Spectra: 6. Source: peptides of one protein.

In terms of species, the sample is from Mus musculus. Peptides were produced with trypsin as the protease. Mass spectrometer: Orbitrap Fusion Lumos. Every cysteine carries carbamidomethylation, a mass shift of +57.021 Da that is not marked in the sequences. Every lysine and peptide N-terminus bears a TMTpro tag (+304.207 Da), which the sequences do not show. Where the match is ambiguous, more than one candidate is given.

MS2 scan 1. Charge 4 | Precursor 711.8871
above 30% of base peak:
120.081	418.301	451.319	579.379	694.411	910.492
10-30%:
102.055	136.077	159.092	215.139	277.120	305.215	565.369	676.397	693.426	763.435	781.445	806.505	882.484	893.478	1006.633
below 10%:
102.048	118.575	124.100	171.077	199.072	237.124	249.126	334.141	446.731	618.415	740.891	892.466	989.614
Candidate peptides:
#1 LFESEFETSSTYISILNQK [99%]
Assignments: {"imm E": 102.055, "imm F": 120.081, "imm Y": 136.077, "int(FE-CO)": 249.126, "int(FE)": 277.120, "intact tag": 305.215, "b1": 418.301, "y1": 451.319, "b2": 565.369, "y2": 579.379, "b3-H2O": 676.397, "y3": 693.426, "b3": 694.411, "b4-H2O": 763.435, "b4": 781.445, "y4": 806.505, "b5-H2O": 892.466, "b5": 910.492, "y6-NH3": 989.614, "y6": 1006.633}

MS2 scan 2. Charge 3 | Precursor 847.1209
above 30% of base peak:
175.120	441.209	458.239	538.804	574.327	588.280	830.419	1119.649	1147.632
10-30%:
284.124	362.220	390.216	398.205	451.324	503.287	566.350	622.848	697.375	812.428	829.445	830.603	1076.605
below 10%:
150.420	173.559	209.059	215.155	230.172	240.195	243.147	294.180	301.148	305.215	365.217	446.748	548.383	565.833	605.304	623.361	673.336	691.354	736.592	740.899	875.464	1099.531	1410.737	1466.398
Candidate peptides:
#1 RQSESIAAPPVASEDMDK [99%]
Assignments: {"int(PPV)": 294.180, "intact tag": 305.215, "int(APPV)": 365.217, "y4-NH3(2+)": 398.205, "b5(2+)": 446.748, "y1": 451.324, "b6(2+)": 503.287, "b7(2+)": 538.804, "y2": 566.350, "b8(2+)": 574.327, "b9(2+)": 622.848, "y3": 697.375, "y4": 812.428, "b5-NH3": 875.464, "b7": 1076.605, "y7": 1099.531, "a8": 1119.649, "b8": 1147.632}

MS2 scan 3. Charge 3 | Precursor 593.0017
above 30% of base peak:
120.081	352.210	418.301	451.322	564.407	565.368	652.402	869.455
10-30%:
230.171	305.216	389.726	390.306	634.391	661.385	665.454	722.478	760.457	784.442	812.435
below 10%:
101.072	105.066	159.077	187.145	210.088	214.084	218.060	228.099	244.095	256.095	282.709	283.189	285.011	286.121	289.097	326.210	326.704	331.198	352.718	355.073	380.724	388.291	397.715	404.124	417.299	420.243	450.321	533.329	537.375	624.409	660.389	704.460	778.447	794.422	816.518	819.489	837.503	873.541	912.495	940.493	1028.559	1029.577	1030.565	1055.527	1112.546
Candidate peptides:
#1 LFSCGADGTLK [99%]
Assignments: {"imm F": 120.081, "int(GT)": 159.077, "int(CG)": 218.060, "int(GAD)": 244.095, "y2(2+)": 282.709, "int(CGA)": 289.097, "intact tag": 305.216, "a1": 390.306, "int(CGAD)": 404.124, "b1": 418.301, "y1": 451.322, "a2": 537.375, "y2": 564.407, "b2": 565.368, "a3": 624.409, "b3-H2O": 634.391, "b3": 652.402, "y3": 665.454, "y4-H2O": 704.460, "y4": 722.478, "a4": 784.442, "b4-H2O": 794.422, "b4": 812.435, "y5-H2O": 819.489, "y5": 837.503, "b5": 869.455, "a6": 912.495, "b6": 940.493, "b7": 1055.527, "b8": 1112.546}

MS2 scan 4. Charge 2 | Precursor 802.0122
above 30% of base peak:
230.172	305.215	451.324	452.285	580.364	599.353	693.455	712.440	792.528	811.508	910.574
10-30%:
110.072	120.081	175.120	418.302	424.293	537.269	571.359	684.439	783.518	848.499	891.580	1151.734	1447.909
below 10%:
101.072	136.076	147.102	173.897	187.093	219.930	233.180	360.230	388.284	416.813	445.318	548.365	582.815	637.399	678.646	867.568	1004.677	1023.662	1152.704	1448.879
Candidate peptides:
#1 FFLVVIEK [99%]
Assignments: {"imm F": 120.081, "intact tag": 305.215, "int(FLV)": 360.230, "a1": 424.293, "y1": 451.324, "b1": 452.285, "a2": 571.359, "y2": 580.364, "b2": 599.353, "a3": 684.439, "y3": 693.455, "b3": 712.440, "a4": 783.518, "y4": 792.528, "b4": 811.508, "y5": 891.580, "b5": 910.574, "y6": 1004.677, "b6": 1023.662, "y7": 1151.734, "b7": 1152.704}

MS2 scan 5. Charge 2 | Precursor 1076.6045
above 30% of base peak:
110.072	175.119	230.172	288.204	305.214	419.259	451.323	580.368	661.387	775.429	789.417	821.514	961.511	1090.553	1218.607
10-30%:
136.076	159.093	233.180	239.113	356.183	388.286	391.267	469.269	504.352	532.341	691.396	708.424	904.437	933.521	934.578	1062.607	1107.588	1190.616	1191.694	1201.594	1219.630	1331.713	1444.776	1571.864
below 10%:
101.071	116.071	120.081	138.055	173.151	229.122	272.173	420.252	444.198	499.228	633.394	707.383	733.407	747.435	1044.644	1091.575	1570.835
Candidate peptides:
#1 NLENWEQILQEK [99%]
Assignments: {"imm Q": 101.071, "imm W": 159.093, "intact tag": 305.214, "a1": 391.267, "b1": 419.259, "y1": 451.323, "a2": 504.352, "b2": 532.341, "y2": 580.368, "a3": 633.394, "b3": 661.387, "y3-NH3": 691.396, "y3": 708.424, "a4": 747.435, "b4": 775.429, "y4": 821.514, "a5": 933.521, "b5": 961.511, "y6-H2O": 1044.644, "b6": 1090.553, "a7": 1190.616, "y7": 1191.694, "b7-NH3": 1201.594, "b7": 1218.607, "b8": 1331.713, "b9": 1444.776}

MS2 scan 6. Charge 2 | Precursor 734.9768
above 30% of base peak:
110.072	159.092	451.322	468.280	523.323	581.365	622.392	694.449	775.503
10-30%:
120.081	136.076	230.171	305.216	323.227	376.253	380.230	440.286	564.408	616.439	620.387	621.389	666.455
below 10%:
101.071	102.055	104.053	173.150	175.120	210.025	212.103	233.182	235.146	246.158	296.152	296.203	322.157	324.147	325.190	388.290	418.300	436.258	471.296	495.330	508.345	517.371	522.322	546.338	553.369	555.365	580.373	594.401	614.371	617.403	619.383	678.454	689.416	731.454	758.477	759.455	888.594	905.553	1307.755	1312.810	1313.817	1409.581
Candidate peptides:
#1 YLIPNIK [98%]
Assignments: {"imm Y": 136.076, "int(PN)": 212.103, "intact tag": 305.216, "int(IPN)": 325.190, "a1": 440.286, "y1": 451.322, "b1": 468.280, "a2": 553.369, "y2": 564.408, "b2": 581.365, "a3": 666.455, "y3": 678.454, "b3": 694.449, "y4-NH3": 758.477, "y4": 775.503, "y5": 888.594, "b5": 905.553}

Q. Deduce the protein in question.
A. DmX-like protein 2 (Dmxl2, Q8BPN8).